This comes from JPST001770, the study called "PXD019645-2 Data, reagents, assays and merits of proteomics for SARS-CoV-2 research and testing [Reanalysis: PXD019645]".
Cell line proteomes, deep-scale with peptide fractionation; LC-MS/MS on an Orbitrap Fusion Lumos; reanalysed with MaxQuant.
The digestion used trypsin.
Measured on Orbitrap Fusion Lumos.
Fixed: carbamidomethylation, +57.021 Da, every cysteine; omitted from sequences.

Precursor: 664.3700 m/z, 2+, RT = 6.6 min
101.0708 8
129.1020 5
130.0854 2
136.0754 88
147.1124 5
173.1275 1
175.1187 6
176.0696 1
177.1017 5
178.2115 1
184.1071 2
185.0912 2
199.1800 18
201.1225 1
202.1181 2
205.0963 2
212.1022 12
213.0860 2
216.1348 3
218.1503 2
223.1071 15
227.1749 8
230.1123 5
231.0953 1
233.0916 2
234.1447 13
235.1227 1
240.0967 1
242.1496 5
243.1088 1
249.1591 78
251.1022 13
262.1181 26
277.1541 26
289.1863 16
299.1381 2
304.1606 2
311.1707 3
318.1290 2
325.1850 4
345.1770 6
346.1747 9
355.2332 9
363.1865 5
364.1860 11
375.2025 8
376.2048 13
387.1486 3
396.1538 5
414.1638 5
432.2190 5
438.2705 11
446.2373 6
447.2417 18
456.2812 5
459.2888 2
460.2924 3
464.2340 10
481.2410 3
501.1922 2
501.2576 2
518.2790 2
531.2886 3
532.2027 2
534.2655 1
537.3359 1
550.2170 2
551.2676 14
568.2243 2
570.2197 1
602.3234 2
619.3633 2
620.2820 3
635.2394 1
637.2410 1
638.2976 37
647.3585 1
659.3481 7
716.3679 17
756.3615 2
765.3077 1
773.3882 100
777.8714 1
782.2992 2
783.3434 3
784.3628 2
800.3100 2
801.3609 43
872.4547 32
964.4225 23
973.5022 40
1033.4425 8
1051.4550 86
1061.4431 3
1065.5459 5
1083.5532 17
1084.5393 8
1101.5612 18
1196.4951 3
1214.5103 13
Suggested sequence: IIQTVGGGAVQER
Assignment confidence: 0.99
Modifications: none
Theoretical neutral mass: 1326.7256 Da
Precursor mass error: -0.1 ppm
Share of listed intensity explained: 31%
Bonds covered: 11 of 12
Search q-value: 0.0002
Residues whose order the peaks leave open: none
Ions assigned: {"Imm-Q": 101.0708, "y1": 175.1187, "a2": 199.1800, "b2": 227.1749, "internal GGGA": 243.1088, "y2": 304.1606, "b3": 355.2332, "y3": 432.2190, "b4-H2O": 438.2705, "b4": 456.2812, "y4": 531.2886, "b5-H2O": 537.3359, "y5": 602.3234, "y6": 659.3481, "y7": 716.3679, "y8-NH3": 756.3615, "y8": 773.3882, "y9": 872.4547, "y10": 973.5022, "y11-H2O": 1083.5532, "y11-NH3": 1084.5393, "y11": 1101.5612}